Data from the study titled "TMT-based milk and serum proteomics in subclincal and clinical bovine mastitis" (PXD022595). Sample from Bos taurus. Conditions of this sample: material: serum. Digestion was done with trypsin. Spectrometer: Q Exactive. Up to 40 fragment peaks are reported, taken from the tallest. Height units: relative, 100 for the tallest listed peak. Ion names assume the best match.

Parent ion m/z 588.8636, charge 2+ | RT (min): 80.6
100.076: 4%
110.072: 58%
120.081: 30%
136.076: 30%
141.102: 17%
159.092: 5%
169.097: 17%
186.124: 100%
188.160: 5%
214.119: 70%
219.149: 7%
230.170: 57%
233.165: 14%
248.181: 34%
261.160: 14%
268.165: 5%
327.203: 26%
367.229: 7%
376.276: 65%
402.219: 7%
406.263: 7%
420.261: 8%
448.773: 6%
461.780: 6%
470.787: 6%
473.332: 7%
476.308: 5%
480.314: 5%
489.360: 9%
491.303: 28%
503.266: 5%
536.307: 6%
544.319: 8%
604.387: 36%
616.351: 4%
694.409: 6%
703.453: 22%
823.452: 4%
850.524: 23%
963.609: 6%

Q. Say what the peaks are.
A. 376.276: y1, 491.303: y2, 604.387: y3, 703.453: y4, 850.524: y5, 963.609: y6, 214.119: b2, 327.203: b3, 186.124: a2, 233.165: internal-IF-CO, 261.160: internal-IF, 120.081: immonium F, 230.170: intact tag

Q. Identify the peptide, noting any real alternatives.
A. NVIFVIDK[TMT6plex]
Probability correct: 99%

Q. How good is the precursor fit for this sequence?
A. The calculated m/z is 588.8631, so the error is +0.8 ppm.

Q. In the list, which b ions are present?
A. b2 and b3.

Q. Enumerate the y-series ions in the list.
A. y1, y2, y3, y4, y5 and y6.